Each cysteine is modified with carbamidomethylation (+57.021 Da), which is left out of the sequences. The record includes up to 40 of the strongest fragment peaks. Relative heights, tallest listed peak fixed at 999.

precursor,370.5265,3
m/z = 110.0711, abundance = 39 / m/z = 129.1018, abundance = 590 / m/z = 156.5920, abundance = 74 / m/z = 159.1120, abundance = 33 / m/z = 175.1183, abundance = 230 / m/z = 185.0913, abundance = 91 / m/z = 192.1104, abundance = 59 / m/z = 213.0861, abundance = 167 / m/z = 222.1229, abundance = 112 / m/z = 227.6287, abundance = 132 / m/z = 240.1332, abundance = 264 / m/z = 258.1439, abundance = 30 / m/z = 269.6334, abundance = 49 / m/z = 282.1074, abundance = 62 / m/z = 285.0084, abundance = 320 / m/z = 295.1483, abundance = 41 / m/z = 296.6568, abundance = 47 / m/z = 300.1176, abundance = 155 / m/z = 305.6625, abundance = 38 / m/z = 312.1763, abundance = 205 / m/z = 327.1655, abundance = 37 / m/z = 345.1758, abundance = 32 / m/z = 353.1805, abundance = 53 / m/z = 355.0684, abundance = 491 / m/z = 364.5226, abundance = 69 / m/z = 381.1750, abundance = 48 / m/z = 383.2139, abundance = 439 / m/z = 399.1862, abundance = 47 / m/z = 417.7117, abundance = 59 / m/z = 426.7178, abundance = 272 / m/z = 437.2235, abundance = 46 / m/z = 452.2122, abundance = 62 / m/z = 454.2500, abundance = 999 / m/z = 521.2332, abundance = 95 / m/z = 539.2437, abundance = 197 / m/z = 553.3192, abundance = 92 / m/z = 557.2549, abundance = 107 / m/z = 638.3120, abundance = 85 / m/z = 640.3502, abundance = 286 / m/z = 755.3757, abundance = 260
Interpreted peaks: {"y1": 175.1183, "y2": 312.1763, "y2++": 156.5920, "y3": 383.2139, "y3++": 192.1104, "y4": 454.2500, "y4++": 227.6287, "y5": 553.3192, "y6": 640.3502, "y7": 755.3757, "y8++": 426.7178, "b2": 258.1439, "b5": 557.2549, "y2-NH3": 295.1483, "y4-NH3": 437.2235, "y8-H2O++": 417.7117, "b2-H2O": 240.1332, "b4-H2O": 452.2122, "b5-H2O": 539.2437, "b6-H2O": 638.3120, "parent-H2O+++": 364.5226, "internal-PD-CO": 185.0913, "internal-PD": 213.0861, "internal-PDS-H2O": 282.1074, "internal-PDS": 300.1176, "internal-PDSV": 399.1862, "immonium H": 110.0711}
Match: EKPDSVAAHR (near certain)
Chemical formula: C46H76N16O16
Order taken from the database: E1-K2

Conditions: Source species: Homo sapiens. Ions fragmented via HCD.